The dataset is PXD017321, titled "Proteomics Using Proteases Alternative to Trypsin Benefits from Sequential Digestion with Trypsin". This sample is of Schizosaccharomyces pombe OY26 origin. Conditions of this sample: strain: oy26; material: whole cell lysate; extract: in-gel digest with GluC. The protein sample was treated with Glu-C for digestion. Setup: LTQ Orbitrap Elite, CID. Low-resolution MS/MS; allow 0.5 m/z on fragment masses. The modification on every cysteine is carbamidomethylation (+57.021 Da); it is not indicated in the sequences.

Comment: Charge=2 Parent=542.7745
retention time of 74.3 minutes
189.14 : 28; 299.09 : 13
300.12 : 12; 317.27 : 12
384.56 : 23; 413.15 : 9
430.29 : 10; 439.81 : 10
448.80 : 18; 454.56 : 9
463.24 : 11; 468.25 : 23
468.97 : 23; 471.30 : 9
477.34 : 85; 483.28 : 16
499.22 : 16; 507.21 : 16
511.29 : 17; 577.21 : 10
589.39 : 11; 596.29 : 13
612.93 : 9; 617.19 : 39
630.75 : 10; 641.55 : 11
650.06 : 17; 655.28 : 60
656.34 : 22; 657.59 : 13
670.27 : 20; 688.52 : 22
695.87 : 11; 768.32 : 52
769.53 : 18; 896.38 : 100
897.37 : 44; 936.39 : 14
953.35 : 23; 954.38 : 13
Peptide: RYYGDLQGL
Confidence: 0.99
PTMs: none
Molecular formula: C49H73N13O15
Calculated mass: 1083.5349 Da
Precursor mass error: -0.4 ppm
Bond coverage: 5 of 8
From protein: Phosphoglycerate mutase (gpm1, P36623)
Taxon: Schizosaccharomyces pombe
Cleavage: one end was not made by the enzyme
Peak labels: y2 = 189.14, y3-H2O = 299.09, y3 = 317.27, y4 = 430.29, b7^2 = 448.80, b8^2 = 477.34, b3 = 483.28, b5 = 655.28, b5+i = 656.34, b6 = 768.32, b7 = 896.38, b7+i = 897.37, b8-NH3 = 936.39, b8 = 953.35, b8+i = 954.38